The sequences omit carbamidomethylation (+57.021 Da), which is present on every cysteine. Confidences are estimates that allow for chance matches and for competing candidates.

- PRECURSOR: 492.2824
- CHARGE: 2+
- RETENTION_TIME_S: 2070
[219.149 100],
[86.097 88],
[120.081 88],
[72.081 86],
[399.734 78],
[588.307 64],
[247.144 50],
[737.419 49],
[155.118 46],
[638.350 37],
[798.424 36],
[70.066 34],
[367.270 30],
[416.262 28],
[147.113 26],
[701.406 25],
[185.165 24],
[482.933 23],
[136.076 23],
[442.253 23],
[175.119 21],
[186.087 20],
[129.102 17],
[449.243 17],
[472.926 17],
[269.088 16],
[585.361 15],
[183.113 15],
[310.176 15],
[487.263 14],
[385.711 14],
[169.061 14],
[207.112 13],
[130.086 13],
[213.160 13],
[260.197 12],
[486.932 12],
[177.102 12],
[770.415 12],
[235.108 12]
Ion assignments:
72.081: V immonium
86.097: L/I immonium
120.081: F immonium
129.102: y1-H2O
130.086: y1-NH3
136.076: Y immonium
147.113: y1
219.149: a2
247.144: b2
310.176: y2
638.350: y6
737.419: y7
Proposed peptide: VFVGGLTYK
Estimated probability: 0.98
Modifications: none
Elemental formula: C48H74N10O12
Calculated mass: 982.5488 Da
Precursor error: +1.5 ppm
Bond coverage: 4 of 8
Source protein: RRM domain-containing protein (PSYICH_LOCUS8262, A0A9P0CZB1)
Location: 5-13
Stretches of unproven order: V1-F2, G4-T7

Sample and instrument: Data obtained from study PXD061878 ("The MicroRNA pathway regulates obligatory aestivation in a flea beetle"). The sample was sourced from Psylliodes chrysocephalus. The sample: material: whole body, adult females (pool of 4). Digestion protease: trypsin. MS/MS on Q Exactive, fragmentation by HCD.